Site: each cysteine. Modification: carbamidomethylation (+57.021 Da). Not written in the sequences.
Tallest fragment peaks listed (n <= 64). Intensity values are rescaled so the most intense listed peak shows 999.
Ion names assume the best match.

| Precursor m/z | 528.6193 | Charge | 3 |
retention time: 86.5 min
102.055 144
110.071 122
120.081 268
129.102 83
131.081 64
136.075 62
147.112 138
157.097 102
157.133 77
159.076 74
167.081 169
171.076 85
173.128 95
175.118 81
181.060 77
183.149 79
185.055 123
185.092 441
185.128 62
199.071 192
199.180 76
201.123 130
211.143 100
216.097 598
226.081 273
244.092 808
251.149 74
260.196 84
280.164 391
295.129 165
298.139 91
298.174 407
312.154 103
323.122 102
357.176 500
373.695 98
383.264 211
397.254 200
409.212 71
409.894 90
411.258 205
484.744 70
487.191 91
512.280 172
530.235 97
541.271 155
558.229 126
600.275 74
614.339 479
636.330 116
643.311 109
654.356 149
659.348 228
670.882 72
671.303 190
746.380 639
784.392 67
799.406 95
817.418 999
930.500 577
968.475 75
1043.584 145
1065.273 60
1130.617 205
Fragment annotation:
147.11: y1
260.20: y2
397.25: y3
512.28: y4
659.35: y5
746.38: y6
373.70: y6^2
817.42: y7
409.21: y7^2
930.50: y8
1043.58: y9
1130.62: y10
614.34: y11^2
409.89: y11^3
670.88: y12^2
244.09: b2
357.18: b3
129.10: y1-18
799.41: y7-18
226.08: b2-18
636.33: b6-18
216.10: a2
131.08: int AS-28
157.10: int PS-28
157.13: int IA-28
159.08: int AS
167.08: int PS-18
173.13: int SI-28
183.15: int LP-28
185.09: int PS
185.13: int IA
201.12: int SI
211.14: int LP
251.15: int HI
280.16: int LPS-18
298.17: int LPS
411.26: int LPSI
487.19: int SFDH
102.06: imm. E
110.07: imm. H
120.08: imm. F
Peptide matches:
#1 NELPSIIASFDHIK 99%
Molecular formula: C72H114N18O22
Calculated monoisotopic mass: 1582.8355 Da
Bonds covered: 12 of 13
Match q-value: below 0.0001
Protein: Uncharacterized protein (AXG93_1953s1380, A0A176VQJ2)
Position in protein: 303-316
Species: Marchantia polymorpha
Order taken from the database: N1-E2

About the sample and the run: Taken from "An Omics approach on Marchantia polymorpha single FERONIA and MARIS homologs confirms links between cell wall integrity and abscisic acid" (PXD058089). The sample material stems from Marchantia polymorpha. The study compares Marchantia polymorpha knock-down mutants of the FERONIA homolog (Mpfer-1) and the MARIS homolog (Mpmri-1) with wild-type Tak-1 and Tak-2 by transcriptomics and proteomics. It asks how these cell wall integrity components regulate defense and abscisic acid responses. Sample conditions: run type: fraction series; material: thallus with rhizoids; pooled conditions: Tak-1, Tak-2, Mpfer-1, Mpmri-1; extract: strong cation exchange fractionation; fraction: SCX fraction 8. Proteins were digested with trypsin. The fragmentation method was HCD, and the measurements were made on Q Exactive Plus.